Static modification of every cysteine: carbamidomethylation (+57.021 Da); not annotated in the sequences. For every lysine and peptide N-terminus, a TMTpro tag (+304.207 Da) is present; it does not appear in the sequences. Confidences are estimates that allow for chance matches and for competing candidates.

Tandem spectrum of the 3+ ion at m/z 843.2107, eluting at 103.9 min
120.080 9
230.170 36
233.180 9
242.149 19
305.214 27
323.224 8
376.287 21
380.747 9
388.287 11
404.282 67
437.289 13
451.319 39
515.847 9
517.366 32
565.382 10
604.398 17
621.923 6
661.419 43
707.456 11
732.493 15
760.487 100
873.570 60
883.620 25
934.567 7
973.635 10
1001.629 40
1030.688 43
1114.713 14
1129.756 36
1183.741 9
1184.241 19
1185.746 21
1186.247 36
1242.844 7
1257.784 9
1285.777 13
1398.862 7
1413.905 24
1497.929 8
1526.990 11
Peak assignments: 760.487 b(5), 404.282 b(1), 873.570 b(6), 661.419 b(4), 1030.688 y(3), 1001.629 b(7), 451.319 y(1), 1129.756 y(4), 517.366 b(2), 305.214 intact tag, 883.620 y(2), 1413.905 y(7), 376.287 a(1), 242.149 int. LQ, 604.398 b(3), 732.493 a(5), 1114.713 b(8), 1285.777 b(10), 707.456 y(7)^2+, 1526.990 y(8), 565.382 y(4)^2+, 973.635 a(7), 120.080 imm(F), 515.847 y(3)^2+, 1257.784 a(10), 1497.929 b(12), 1398.862 b(11), 1242.844 y(5), 621.923 y(5)^2+
Call: VISGVLQLGNIVFKK
Confidence: 0.99
Modified residues: only the fixed ones
Precursor error: +0.8 ppm
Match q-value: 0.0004
Protein match: Myosin-9 (MYH9, P35579)
Residues: 342-356
Protein's organism: Homo sapiens
Precursor neutral mass: 2526.610 Da
Residues the ladder does not order: G9-N10

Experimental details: The sample derives from Homo sapiens. Protease: trypsin. The measurements used Orbitrap Exploris 480 as the mass spectrometer and HCD for fragmentation.